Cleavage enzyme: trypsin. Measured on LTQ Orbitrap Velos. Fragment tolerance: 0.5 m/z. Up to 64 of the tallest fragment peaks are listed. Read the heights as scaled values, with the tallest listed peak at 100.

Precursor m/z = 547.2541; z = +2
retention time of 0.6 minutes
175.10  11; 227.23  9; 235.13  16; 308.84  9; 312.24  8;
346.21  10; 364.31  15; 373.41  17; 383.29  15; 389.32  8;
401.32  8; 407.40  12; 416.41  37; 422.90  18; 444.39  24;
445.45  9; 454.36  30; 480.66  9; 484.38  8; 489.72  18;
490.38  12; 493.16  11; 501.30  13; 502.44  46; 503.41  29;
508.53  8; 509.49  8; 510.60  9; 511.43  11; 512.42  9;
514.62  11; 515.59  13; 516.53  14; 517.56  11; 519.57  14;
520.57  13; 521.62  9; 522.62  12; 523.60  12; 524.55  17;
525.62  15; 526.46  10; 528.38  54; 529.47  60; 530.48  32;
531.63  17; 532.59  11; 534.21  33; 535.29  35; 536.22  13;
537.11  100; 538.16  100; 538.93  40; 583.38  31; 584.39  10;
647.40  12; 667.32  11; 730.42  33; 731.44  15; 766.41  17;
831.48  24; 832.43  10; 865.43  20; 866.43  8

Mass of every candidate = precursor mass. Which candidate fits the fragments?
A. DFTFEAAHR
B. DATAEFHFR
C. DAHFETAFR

Answer A: DFTFEAAHR.

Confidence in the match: 99%
What each peak is:
precursor-18^2 538.16
y(7)^2 416.41
y(6) 730.42
y(5) 583.38
y(4) 454.36
y(7) 831.48
a(2) 235.13
y(3) 383.29
b(3) 364.31
y(6)+i 731.44
y(1) 175.10
b(3)-18 346.21
y(7)+i 832.43
y(5)+i 584.39
y(2) 312.24